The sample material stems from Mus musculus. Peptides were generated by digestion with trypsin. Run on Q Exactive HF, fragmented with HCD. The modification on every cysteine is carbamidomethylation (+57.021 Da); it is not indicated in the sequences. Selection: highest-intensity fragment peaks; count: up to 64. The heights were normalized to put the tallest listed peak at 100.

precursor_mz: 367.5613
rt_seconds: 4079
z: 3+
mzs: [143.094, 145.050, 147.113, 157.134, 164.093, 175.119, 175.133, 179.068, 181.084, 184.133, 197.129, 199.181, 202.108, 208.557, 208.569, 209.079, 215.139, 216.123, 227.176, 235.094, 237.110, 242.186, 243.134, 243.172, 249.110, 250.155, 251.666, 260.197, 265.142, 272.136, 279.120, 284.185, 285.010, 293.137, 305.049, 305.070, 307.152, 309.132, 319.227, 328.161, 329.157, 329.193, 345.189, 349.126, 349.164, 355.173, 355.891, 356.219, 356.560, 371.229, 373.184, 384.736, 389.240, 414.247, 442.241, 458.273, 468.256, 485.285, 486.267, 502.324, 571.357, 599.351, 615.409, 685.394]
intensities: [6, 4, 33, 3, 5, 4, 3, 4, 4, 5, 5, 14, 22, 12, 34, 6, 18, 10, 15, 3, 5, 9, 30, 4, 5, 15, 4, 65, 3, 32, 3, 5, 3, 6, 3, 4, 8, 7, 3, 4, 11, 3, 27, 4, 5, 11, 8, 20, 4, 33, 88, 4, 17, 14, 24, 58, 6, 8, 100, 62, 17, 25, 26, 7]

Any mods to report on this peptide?
The answer is no.

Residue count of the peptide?
Residues: 9.

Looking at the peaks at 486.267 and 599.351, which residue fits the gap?
They sit 113.084 apart, and that matches leucine or isoleucine (L/I) (residue mass 113.084).

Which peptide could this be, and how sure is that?
#1 SRLELLELK: high
#2 SRELLLELK: very low
The order of two neighbouring residues is in doubt.

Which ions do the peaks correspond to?
y1	147.113
y2-H2O	242.186
y2-NH3	243.172
y4²⁺	251.666
y2	260.197
internal-LEL	356.219
y3-H2O	371.229
y3	389.240
a4	458.273
b4-H2O	468.256
b4	486.267
y4	502.324
a5	571.357
b5	599.351
y5	615.409

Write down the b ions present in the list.
b4 and b5.